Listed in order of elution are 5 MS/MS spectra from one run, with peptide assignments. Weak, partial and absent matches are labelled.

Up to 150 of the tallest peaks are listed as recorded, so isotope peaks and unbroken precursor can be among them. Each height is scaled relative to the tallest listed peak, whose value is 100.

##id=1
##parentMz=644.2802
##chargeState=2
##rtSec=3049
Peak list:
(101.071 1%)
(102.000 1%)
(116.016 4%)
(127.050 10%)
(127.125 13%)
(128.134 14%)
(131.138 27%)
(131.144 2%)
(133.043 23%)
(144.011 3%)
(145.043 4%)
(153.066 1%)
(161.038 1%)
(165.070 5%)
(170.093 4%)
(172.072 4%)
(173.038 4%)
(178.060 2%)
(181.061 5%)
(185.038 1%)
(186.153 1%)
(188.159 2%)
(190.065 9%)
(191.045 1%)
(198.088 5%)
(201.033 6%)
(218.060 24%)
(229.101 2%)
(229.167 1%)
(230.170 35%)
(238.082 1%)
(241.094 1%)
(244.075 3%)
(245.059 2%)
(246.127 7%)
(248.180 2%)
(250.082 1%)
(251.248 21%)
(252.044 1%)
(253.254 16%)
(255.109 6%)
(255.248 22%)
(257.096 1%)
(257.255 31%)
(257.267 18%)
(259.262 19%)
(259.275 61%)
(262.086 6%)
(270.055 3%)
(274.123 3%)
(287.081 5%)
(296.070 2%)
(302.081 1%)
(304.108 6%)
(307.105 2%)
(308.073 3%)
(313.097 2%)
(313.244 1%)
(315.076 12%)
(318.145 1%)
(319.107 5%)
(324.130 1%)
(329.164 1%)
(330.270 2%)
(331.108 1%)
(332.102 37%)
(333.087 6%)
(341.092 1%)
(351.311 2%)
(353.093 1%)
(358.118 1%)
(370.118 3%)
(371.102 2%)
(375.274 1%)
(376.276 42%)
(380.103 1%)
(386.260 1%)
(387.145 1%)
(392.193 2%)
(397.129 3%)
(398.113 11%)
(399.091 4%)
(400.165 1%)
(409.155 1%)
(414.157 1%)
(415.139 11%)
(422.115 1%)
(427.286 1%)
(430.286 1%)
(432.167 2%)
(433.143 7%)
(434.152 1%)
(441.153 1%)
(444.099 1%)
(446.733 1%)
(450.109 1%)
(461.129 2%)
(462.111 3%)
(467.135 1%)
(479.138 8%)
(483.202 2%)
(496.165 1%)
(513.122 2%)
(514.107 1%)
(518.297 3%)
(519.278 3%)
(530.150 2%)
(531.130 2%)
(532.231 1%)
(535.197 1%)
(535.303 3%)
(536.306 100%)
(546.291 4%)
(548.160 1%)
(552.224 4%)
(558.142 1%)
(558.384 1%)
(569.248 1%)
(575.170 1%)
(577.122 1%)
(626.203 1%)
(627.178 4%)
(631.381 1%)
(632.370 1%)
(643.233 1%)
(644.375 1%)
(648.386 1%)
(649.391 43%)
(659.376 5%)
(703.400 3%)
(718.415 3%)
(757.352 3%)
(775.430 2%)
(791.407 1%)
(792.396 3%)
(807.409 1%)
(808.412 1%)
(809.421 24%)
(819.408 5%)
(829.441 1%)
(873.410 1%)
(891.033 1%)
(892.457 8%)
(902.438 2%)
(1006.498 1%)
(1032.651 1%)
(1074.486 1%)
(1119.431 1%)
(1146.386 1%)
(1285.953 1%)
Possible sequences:
#1 C[+57.0215]GNM[+15.9949]C[+57.0215]LC[+57.0215]K[+229.1629] (99%)
Intensity explained: 54% | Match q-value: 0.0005
Marked peaks: 376.276 = y1; 536.306 = y2; 649.391 = y3; 809.421 = y4; 218.060 = b2; 332.102 = b3; 479.138 = b4; 518.297 = y2-H2O; 519.278 = y2-NH3; 631.381 = y3-H2O; 632.370 = y3-NH3; 791.407 = y4-H2O; 792.396 = y4-NH3; 892.457 = y5-CH4SO; 1006.498 = y6-CH4SO; 315.076 = b3-NH3; 415.139 = b4-CH4SO; 461.129 = b4-H2O; 462.111 = b4-NH3; 575.170 = b5-CH4SO; 133.043 = a1; 190.065 = a2; 304.108 = a3; 172.072 = GN internal; 246.127 = C[+57.0215]L-CO internal; 262.086 = NM[+15.9949] internal; 274.123 = C[+57.0215]L internal; 308.073 = M[+15.9949]C[+57.0215] internal; 319.107 = GNM[+15.9949] internal; 422.115 = NM[+15.9949]C[+57.0215] internal; 434.152 = C[+57.0215]LC[+57.0215] internal; 535.197 = NM[+15.9949]C[+57.0215]L internal; 230.170 = whole tag; 127.125 = tag reporter; 128.134 = tag reporter; 131.138 = tag reporter; 131.144 = tag reporter

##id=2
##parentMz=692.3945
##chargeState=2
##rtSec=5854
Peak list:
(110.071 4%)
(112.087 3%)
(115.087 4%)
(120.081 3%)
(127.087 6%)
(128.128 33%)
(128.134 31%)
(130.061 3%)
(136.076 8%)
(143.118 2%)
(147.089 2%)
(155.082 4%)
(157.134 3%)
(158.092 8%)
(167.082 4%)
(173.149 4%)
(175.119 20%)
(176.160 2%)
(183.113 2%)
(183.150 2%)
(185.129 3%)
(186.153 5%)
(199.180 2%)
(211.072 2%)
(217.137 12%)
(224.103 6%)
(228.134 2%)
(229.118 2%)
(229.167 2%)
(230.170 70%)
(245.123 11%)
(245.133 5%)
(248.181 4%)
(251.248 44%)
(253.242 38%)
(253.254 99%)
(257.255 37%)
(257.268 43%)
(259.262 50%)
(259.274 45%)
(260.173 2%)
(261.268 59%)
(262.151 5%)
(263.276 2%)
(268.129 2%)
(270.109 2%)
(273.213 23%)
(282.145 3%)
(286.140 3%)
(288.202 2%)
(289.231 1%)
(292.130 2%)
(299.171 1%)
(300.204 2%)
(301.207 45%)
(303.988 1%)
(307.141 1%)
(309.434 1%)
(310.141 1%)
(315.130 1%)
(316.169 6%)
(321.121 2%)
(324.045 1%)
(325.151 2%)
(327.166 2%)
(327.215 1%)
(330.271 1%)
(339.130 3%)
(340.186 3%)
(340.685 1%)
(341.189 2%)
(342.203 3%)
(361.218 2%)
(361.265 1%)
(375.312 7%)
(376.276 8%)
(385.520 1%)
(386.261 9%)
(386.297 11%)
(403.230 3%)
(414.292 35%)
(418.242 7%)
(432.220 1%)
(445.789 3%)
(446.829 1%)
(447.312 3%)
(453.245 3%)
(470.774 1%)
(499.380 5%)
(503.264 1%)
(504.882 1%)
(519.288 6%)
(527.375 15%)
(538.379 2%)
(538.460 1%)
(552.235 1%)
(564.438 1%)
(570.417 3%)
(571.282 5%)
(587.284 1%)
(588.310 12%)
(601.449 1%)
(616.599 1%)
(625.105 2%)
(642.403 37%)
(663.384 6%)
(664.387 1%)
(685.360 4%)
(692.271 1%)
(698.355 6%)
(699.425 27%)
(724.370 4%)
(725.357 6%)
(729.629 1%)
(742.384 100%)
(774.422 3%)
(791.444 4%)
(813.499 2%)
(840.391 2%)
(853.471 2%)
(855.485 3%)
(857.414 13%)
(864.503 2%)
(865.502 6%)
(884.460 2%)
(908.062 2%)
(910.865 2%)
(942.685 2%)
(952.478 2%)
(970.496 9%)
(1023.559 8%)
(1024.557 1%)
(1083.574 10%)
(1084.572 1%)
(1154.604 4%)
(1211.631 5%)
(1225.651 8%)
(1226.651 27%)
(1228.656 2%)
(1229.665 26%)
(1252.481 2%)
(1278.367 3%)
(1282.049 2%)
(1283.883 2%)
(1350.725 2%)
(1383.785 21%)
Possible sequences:
#1 [+229.1629]-ALIN[+0.9840]PAN[+0.9840]VAGGR (50%)
Marked peaks: 175.119 = y1; 742.384 = y8; 857.414 = y9; 970.496 = y10; 1083.574 = y11; 301.207 = b1; 414.292 = b2; 527.375 = b3; 642.403 = b4; 158.092 = y1-NH3; 725.357 = y8-NH3; 840.391 = y9-NH3; 273.213 = a1; 386.297 = a2; 499.380 = a3; 1383.785 = precursor; 228.134 = VAG internal; 286.140 = AN[+0.9840]V internal; 342.203 = LIN[+0.9840] internal; 112.087 = imm(R-NH3); 230.170 = whole tag; 128.128 = tag reporter; 128.134 = tag reporter; 1084.572 = y11 iso1

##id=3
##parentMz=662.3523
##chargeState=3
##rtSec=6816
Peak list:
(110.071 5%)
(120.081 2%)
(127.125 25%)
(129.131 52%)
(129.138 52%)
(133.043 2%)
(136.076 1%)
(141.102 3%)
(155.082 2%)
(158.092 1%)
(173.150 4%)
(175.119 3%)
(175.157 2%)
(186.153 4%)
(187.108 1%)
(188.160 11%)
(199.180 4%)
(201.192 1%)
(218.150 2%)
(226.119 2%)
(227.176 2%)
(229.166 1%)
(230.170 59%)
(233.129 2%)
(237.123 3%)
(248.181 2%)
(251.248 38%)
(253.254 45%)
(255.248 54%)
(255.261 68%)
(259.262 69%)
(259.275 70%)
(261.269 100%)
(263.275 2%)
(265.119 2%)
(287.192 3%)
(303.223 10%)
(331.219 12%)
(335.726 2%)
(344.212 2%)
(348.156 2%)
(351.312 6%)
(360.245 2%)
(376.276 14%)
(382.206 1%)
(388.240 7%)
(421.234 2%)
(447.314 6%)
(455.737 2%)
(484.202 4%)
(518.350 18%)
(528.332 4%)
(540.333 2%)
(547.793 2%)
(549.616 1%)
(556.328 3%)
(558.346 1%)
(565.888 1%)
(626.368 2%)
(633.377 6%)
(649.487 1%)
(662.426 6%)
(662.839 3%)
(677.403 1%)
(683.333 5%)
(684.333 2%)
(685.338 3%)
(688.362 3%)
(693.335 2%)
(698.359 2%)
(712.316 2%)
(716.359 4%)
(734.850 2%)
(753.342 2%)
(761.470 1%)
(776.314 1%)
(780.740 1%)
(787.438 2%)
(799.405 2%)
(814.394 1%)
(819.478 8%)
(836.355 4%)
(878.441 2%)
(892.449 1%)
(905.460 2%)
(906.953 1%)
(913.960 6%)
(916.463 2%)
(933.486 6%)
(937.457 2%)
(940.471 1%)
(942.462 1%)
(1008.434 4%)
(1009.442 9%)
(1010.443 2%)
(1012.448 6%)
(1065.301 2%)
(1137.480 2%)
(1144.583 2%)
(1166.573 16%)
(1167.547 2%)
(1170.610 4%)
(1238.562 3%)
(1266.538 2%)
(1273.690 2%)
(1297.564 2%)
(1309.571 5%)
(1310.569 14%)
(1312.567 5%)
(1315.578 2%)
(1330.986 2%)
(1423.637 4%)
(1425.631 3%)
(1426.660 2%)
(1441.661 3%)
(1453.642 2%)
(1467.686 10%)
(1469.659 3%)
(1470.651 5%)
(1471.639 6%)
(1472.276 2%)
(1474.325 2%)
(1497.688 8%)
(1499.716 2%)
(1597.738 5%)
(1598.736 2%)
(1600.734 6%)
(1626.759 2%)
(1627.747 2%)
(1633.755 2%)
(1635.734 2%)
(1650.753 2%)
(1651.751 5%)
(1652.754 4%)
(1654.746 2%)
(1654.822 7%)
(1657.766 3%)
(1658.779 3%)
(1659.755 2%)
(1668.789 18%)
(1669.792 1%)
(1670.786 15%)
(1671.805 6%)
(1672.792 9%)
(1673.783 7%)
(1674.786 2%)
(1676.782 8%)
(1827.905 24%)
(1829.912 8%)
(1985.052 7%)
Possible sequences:
#1 [+229.1629]-TGPAC[+57.0215]VTLDSVDAAK[+229.1629], carrying a sodium ion in place of a proton (+21.982 Da) at an undetermined site (40%)
Marked peaks: 376.276 = y1; 447.314 = y2; 518.350 = y3; 633.377 = y4; 819.478 = y6; 1170.610 = y9; 799.405 = y13^2+; 1654.822 = y14; 331.219 = b1; 388.240 = b2; 556.328 = b4; 716.359 = b5; 1166.573 = b9; 1467.686 = b12; 303.223 = a1; 360.245 = a2; 528.332 = a4; 688.362 = a5; 133.043 = imm(C(cam)); 230.170 = whole tag; 127.125 = tag reporter; 129.131 = tag reporter; 129.138 = tag reporter

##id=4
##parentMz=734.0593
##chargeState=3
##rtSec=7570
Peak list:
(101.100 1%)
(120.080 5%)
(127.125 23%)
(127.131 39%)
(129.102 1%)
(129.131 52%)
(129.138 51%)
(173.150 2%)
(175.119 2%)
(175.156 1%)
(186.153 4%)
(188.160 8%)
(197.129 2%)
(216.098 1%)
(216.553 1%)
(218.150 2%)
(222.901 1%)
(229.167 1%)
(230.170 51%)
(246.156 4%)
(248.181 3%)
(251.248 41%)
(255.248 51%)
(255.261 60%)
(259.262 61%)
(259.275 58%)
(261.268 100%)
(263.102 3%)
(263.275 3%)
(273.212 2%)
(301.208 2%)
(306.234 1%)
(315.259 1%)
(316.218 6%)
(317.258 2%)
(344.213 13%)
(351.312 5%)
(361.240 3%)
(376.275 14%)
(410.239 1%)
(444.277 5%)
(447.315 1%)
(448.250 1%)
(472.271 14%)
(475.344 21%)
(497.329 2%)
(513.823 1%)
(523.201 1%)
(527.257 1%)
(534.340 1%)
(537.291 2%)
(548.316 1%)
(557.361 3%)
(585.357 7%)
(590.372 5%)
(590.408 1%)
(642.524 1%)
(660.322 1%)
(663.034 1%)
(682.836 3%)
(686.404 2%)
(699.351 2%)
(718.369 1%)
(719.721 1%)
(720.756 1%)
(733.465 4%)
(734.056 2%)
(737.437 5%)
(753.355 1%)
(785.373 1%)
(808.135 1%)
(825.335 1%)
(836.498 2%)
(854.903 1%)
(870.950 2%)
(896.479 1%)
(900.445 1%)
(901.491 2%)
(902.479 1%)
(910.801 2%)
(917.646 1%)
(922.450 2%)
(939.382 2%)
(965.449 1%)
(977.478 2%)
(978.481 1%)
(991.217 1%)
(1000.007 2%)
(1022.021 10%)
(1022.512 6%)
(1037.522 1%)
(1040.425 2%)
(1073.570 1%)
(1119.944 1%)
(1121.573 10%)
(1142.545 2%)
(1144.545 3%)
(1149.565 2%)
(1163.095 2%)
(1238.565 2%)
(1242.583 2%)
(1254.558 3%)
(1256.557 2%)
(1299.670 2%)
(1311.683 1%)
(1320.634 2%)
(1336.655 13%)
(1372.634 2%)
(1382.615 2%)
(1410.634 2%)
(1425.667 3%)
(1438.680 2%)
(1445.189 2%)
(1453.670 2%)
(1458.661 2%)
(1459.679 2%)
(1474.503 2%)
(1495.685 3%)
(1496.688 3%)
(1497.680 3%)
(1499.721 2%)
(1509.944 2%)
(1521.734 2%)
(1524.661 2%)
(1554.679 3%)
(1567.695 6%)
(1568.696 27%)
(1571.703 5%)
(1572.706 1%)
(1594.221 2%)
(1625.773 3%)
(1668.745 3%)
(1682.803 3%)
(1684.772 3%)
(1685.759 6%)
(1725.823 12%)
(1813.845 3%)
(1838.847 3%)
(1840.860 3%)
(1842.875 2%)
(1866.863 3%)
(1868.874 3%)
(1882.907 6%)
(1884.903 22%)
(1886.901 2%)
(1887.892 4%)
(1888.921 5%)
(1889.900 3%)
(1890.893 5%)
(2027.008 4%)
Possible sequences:
#1 [+229.1629]-NQLTTNPENTVFDVK[+229.1629] plus a sodium ion in place of a proton (+21.982 Da), site not determined (40%)
Marked peaks: 376.275 = y1; 475.344 = y2; 590.372 = y3; 737.437 = y4; 836.498 = y5; 1299.670 = y9; 344.213 = b1; 472.271 = b2; 585.357 = b3; 686.404 = b4; 901.491 = b6; 1149.565 = b8; 1725.823 = b13; 410.239 = y5-NH3^2+; 316.218 = a1; 444.277 = a2; 557.361 = a3; 1121.573 = a8; 734.056 = precursor^3+; 120.080 = imm(F); 230.170 = whole tag; 127.125 = tag reporter; 127.131 = tag reporter; 129.131 = tag reporter; 129.138 = tag reporter

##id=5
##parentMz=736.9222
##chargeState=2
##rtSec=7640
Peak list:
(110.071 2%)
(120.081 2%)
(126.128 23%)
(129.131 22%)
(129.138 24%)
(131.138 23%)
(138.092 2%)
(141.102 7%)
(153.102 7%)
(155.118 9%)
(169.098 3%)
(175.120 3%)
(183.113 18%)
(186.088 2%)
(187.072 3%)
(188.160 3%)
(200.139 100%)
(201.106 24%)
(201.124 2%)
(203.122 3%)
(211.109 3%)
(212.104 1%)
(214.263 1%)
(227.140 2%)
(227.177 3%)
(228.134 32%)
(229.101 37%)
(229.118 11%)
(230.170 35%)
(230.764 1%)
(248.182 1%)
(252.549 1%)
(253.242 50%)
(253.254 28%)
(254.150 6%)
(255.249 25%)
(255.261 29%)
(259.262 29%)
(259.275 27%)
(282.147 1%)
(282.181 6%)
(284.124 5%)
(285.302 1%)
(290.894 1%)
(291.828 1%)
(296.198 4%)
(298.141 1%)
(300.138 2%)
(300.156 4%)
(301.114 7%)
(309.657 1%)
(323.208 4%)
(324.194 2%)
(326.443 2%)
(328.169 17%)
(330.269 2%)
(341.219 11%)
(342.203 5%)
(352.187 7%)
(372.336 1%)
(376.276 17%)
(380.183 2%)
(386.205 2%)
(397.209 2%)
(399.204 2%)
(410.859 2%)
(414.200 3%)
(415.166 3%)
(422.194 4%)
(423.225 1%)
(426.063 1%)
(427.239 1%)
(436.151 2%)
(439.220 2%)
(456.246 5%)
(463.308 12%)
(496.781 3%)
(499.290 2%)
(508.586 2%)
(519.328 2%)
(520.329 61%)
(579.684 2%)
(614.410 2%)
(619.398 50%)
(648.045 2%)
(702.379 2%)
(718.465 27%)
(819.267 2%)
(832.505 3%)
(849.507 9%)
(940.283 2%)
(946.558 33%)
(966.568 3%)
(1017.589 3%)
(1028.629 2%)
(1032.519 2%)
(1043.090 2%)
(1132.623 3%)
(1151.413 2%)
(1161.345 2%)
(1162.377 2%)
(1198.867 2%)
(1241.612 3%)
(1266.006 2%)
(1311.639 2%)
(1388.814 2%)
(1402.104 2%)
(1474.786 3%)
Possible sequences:
#1 NLLDAPMVVGSK[+229.1629] (99%)
Intensity explained: 64% | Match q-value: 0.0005
Marked peaks: 376.276 = y1; 463.308 = y2; 520.329 = y3; 619.398 = y4; 718.465 = y5; 849.507 = y6; 946.558 = y7; 1017.589 = y8; 1132.623 = y9; 228.134 = b2; 341.219 = b3; 456.246 = b4; 211.109 = b2-NH3; 323.208 = b3-H2O; 324.194 = b3-NH3; 439.220 = b4-NH3; 200.139 = a2; 141.102 = AP-CO internal; 169.098 = AP internal; 187.072 = DA internal; 201.106 = PM-CO internal; 201.124 = LD-CO internal; 227.177 = LL internal; 229.101 = PM internal; 229.118 = LD internal; 284.124 = DAP internal; 300.138 = APM internal; 300.156 = LDA internal; 328.169 = PMV internal; 342.203 = LLD internal; 397.209 = LDAP internal; 399.204 = APMV internal; 415.166 = DAPM internal; 427.239 = PMVV internal; 230.170 = whole tag; 126.128 = tag reporter; 129.131 = tag reporter; 129.138 = tag reporter; 131.138 = tag reporter

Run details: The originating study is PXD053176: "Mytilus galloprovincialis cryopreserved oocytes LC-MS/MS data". Species: Mytilus galloprovincialis. Experimental condition: material: oocytes; multiplexed conditions: seawater control, DMSO 1.5 M, ethylene glycol 1.5 M, each cryoprotectant with flash freezing or monitored slow freezing; fraction: 4. Protease: trypsin. Data acquired on LTQ Orbitrap Elite.